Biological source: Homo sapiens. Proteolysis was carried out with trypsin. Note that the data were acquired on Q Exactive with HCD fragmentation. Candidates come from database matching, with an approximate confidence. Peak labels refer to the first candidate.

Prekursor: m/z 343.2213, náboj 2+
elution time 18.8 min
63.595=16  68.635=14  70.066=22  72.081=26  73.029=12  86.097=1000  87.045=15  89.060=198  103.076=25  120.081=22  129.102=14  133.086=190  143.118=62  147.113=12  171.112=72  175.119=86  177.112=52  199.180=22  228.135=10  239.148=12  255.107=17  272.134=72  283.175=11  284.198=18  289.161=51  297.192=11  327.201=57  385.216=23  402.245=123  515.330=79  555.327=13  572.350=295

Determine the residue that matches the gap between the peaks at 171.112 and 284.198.
Taking the difference yields 113.086, in agreement with leucine or isoleucine (L/I), residue mass 113.084.

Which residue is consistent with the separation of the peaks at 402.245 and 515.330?
Peak-to-peak difference 113.085; matches leucine or isoleucine (L/I), residue mass 113.084.

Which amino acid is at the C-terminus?
Residue: arginine (R).

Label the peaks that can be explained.
86.097	imm(L/I)
143.118	a2
171.112	b2
175.119	y1
228.135	int. GLG
284.198	b3
385.216	y4-NH3
402.245	y4
515.330	y5
555.327	y6-NH3
572.350	y6

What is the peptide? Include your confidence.
IGLGLGR (prob. 0.90)

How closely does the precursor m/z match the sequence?
The calculated value is m/z 343.2214, and the resulting error is -0.3 ppm.

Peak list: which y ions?
y1, y4, y5 and y6.

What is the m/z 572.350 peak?
At m/z 572.350 the ion is y6, which denotes the last 6 residues (GLGLGR), charge 1+.

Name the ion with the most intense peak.
The ion imm(L/I) gives the peak at m/z 86.097; it corresponds to the immonium ion of leucine or isoleucine.